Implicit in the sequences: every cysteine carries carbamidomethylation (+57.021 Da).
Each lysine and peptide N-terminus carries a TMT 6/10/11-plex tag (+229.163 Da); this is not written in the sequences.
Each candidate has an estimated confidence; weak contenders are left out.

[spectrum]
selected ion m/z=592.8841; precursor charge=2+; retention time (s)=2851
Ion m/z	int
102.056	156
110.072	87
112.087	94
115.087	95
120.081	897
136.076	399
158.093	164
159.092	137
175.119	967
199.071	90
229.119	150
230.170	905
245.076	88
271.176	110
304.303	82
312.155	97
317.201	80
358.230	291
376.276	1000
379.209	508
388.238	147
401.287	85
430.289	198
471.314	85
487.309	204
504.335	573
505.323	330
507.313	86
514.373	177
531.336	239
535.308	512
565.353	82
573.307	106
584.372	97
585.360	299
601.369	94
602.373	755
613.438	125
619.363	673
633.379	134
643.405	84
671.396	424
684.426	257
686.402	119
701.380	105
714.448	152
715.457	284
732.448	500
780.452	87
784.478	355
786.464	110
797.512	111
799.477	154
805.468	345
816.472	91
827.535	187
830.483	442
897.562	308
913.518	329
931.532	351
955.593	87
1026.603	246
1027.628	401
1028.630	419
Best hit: QLAEILLR
Probability correct: 99%
Chemical formula: C51[13C]4H98N13[15N]O14; Precursor mass error: +3.8 ppm; Bonds covered: 6 of 7; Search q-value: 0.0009; From protein: Tetratricopeptide repeat protein 7B (Ttc7b, A0A8I6A7F1); Protein positions: 264-271; Order not shown by the fragments: A3-E4
Fragment annotation: 175.119 -> y1 +R; 401.287 -> y3 +LL; 514.373 -> y4 +I; 714.448 -> y6 +AE; 827.535 -> y7 +L; 358.230 -> b1 +Q; 471.314 -> b2 +L; 671.396 -> b4 +AE; 784.478 -> b5 +I; 897.562 -> b6 +L; 158.093 -> y1-17; 271.176 -> y2-17; 584.372 -> precursor-17^2; 102.056 -> imm E; 112.087 -> imm R-17; 230.170 -> cleaved tag
Probably mixed in: TISALDLAPEVGK/3 at m/z 591.36, with 376.276 -> y1; 531.336 -> b3; 602.373 -> b4; 715.457 -> b5; 830.483 -> b6

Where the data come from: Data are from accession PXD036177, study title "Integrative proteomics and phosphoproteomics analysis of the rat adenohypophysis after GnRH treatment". Sample: Rattus norvegicus. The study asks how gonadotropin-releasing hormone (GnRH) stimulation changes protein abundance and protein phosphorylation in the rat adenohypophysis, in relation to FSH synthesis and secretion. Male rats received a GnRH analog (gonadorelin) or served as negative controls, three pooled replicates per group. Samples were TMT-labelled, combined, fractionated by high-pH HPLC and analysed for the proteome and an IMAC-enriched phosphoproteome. Sample conditions: material: adenohypophysis; multiplexed conditions: negative control and GnRH (gonadorelin) treated. Digestion protease: trypsin. The instrument in this experiment was Q Exactive HF; ions were fragmented by HCD.